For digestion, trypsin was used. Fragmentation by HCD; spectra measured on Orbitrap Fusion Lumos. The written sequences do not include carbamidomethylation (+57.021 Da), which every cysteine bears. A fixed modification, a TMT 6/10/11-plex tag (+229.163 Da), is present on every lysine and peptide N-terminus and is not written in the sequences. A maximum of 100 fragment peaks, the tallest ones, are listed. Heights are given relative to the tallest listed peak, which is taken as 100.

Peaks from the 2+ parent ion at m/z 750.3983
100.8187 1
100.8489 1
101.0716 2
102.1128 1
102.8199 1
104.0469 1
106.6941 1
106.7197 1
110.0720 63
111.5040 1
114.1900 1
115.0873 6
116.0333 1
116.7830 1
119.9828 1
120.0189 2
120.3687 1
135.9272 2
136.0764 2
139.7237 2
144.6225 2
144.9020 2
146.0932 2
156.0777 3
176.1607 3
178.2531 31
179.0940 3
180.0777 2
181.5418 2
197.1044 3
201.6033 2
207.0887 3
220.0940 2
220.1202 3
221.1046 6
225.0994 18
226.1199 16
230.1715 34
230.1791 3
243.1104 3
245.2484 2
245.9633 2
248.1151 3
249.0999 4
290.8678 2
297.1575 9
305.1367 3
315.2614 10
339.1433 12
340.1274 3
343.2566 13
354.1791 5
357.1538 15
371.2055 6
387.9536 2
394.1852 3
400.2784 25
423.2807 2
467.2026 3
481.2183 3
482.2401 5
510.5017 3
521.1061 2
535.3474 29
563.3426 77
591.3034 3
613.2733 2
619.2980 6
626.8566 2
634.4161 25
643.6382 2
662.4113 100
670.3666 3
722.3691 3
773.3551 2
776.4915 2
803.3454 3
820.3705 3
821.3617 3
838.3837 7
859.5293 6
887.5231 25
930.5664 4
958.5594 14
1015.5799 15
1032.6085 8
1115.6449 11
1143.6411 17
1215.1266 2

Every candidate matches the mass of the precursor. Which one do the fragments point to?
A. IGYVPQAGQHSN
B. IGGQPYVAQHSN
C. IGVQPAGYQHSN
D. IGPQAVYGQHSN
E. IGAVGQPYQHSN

It's A: IGYVPQAGQHSN.

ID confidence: confident
Interpreted peaks: 662.4113 -> b4, 563.3426 -> b3, 110.0720 -> imm(H), 230.1715 -> tag ion, 535.3474 -> a3, 400.2784 -> b2, 634.4161 -> a4, 887.5231 -> b6, 225.0994 -> internal HS, 1143.6411 -> b9, 226.1199 -> internal PQ, 357.1538 -> y3, 1015.5799 -> b8, 958.5594 -> b7, 343.2566 -> b1, 339.1433 -> y3-H2O, 1115.6449 -> a9, 315.2614 -> a1, 297.1575 -> internal PQA, 838.3837 -> y8, 859.5293 -> a6, 619.2980 -> internal PQAGQH, 482.2401 -> internal PQAGQ, 354.1791 -> internal PQAG, 930.5664 -> a7, 197.1044 -> internal HS-CO, 467.2026 -> y4-H2O, 394.1852 -> internal AGQH, 207.0887 -> internal HS-H2O, 340.1274 -> y3-NH3, 820.3705 -> y8-H2O, 821.3617 -> y8-NH3, 101.0716 -> imm(Q), 220.0940 -> y2, 613.2733 -> y6, 136.0764 -> imm(Y), 116.0333 -> y1-NH3